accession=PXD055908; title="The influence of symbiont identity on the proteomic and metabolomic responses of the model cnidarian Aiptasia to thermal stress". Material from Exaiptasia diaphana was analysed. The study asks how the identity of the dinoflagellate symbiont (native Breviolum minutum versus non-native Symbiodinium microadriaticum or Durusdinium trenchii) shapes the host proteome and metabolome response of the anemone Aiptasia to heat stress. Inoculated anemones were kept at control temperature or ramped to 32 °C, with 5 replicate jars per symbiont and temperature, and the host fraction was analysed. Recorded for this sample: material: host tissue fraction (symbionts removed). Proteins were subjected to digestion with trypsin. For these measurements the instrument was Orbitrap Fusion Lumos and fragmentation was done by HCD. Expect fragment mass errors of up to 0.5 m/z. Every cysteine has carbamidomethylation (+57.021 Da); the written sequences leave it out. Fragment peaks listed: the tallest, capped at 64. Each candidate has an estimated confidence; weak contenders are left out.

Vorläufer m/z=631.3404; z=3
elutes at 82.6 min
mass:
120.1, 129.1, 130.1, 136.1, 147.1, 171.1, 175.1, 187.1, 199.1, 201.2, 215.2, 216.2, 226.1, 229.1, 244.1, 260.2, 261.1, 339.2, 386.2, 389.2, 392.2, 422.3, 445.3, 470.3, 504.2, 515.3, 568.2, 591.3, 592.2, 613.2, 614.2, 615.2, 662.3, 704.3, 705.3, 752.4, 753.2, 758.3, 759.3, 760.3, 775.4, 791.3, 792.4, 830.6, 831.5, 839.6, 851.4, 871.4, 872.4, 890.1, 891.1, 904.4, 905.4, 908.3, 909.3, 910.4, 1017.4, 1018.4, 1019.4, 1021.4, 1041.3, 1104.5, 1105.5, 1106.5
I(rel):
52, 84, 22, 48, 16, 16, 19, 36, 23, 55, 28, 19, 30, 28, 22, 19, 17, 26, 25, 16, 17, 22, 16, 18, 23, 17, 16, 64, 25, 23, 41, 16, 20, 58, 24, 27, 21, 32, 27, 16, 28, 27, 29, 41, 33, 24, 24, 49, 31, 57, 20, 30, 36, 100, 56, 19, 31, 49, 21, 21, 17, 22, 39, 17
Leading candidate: ITQGDKDLLGFLSDEIK
Match confidence: 0.99
Other possibilities: n/a
PTMs: none; Precursor mass error: +2.9 ppm; Matched intensity: 48%; Cleavages seen: 14 of 16; Measured neutral mass: 1890.999 Da; Residues the ladder does not order: G4-D5, K6-D7
Labelled peaks:
immonium F: 120.1
y1-H2O: 129.1
y1: 147.1
a2: 187.1
b2: 215.2
y2: 260.2
y3: 389.2
y4: 504.2
b5: 515.3
y10^2+: 568.2
y5: 591.3
y5 M+1: 592.2
y6: 704.3
y6 M+1: 705.3
b14^2+: 752.4
b7: 758.3
y14^2+: 775.4
y15^2+: 839.6
y7: 851.4
b8: 871.4
b8 M+1: 872.4
y16^2+: 890.1
y8: 908.3
y8 M+1: 909.3
y9: 1021.4
b10: 1041.3